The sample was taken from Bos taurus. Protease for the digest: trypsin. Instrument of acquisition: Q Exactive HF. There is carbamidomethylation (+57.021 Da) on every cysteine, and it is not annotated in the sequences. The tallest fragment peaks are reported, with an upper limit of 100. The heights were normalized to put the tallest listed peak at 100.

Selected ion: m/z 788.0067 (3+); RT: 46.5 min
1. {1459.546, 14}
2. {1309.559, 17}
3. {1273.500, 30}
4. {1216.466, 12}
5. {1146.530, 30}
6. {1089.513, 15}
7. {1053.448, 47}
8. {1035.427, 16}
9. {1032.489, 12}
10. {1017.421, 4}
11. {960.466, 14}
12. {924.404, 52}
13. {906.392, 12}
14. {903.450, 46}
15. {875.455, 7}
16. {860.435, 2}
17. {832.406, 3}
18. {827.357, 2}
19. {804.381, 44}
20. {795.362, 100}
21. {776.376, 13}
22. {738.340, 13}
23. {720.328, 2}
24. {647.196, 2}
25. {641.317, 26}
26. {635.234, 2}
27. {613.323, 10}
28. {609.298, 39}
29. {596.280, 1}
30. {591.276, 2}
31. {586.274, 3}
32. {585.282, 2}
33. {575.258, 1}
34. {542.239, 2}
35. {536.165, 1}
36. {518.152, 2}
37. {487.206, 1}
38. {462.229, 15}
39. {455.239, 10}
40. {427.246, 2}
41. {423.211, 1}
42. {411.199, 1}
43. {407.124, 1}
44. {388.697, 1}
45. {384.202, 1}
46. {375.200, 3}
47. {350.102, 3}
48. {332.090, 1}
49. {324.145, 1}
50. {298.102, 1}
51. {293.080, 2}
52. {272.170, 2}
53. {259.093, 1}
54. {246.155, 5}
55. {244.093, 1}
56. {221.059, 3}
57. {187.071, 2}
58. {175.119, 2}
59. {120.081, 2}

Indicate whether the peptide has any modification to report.
Yes, the peptide carries dioxidation on M11.

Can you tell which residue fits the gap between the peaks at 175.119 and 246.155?
Subtraction gives 71.036, which matches the residue mass of alanine (A) (71.037).

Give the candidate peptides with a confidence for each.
{"AFVHWYVGEGM[+31.9898]EEGEFSEAR": 0.90}

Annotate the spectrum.
120.081 imm. F; 175.119 y1; 187.071 int. GE; 221.059 int. GM[+31.9898]; 244.093 int. GEG; 246.155 y2; 259.093 int. EE; 293.080 int. M[+31.9898]E; 324.145 int. HW; 332.090 int. EGM[+31.9898]-H2O; 350.102 int. EGM[+31.9898]; 375.200 y3; 384.202 int. FVH; 407.124 int. GEGM[+31.9898]; 423.211 int. VHW; 427.246 a4; 455.239 b4; 462.229 y4; 487.206 int. HWY; 586.274 int. VHWY; 609.298 y5; 613.323 a5; 641.317 b5; 720.328 y6-H2O; 738.340 y6; 795.362 y7; 804.381 b6; 875.455 a7; 903.450 b7; 906.392 y8-H2O; 924.404 y8; 960.466 b8; 1035.427 y9-H2O; 1053.448 y9; 1089.513 b9; 1146.530 b10; 1216.466 y10; 1273.500 y11; 1309.559 b11

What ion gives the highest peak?
It is y7 at m/z 795.362: the last 7 residues (GEFSEAR), charge 1+.

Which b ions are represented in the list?
b4, b5, b6, b7, b8, b9, b10 and b11.

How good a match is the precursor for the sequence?
The deviation from the calculated m/z of 788.0075 is -1.1 ppm.